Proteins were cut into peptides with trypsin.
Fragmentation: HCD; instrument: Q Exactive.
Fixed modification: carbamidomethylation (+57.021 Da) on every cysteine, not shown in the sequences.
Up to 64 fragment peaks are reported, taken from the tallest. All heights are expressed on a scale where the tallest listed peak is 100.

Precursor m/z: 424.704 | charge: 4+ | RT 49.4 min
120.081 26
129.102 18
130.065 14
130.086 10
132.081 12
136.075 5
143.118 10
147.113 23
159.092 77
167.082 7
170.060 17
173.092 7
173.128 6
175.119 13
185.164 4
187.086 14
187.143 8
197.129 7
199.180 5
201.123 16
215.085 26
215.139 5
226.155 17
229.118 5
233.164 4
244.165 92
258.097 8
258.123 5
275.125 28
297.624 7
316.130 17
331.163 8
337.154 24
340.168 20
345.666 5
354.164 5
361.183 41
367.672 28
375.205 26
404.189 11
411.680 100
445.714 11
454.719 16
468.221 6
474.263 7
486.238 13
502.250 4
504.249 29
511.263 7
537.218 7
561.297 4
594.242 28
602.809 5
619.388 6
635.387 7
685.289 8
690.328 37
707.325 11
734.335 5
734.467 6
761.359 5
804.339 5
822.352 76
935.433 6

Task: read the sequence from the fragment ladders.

Since the precursor at m/z 424.704 has charge 4+, its neutral mass is 1694.787 Da.

The y-ion series, read from the C-terminus, with a start of 19.018 (water plus a proton):
y1 147.113: +128.095 = K
y2 244.165: +97.052 = P
y3 375.205: +131.040 = M
y4 504.249: +129.044 = E
y5 690.328: +186.079 = W
y6 761.359: +71.031 = A
Spacing between the final y ion and MH+: 934.44 = a gap that this step does not resolve

b series, read from the N-terminus, starting from a proton (1.007):
b2 275.125: +274.118 = tentatively H + H
b4 537.218: +262.093 = a gap consistent with D + F, or M + M
b5 594.242: +57.024 = G
b6 707.325: +113.083 = L/I
b7 822.352: +115.027 = D
b8 935.433: +113.081 = L/I

The steps fix [274.118 Da][262.093 Da]GLDLAWEMPK, where a mass stands for residues that they leave open. Read L as L or I.

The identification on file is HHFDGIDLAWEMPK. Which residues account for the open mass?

- HH: calculated 274.118, observed 274.118
- FD: calculated 262.095, observed 262.093
Total: 1694.788 Da calculated, 1694.787 Da from the precursor.

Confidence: 0.99
What each peak is: immonium F at 120.081, y1-H2O at 129.102, y1-NH3 at 130.086, y1 at 147.113, immonium W at 159.092, int(ID-CO) at 201.123, y2-H2O at 226.155, int(ID) at 229.118, y2 at 244.165, int(AW) at 258.123, b2 at 275.125, b5++ at 297.624, int(WE) at 316.130, y5-NH3++ at 337.154, y5++ at 345.666, b6++ at 354.164, y3 at 375.205, b7++ at 411.680, b8++ at 468.221, y4-H2O at 486.238, y4 at 504.249, b4 at 537.218, b5 at 594.242, y5 at 690.328, b6 at 707.325, y6 at 761.359, b7-H2O at 804.339, b7 at 822.352, b8 at 935.433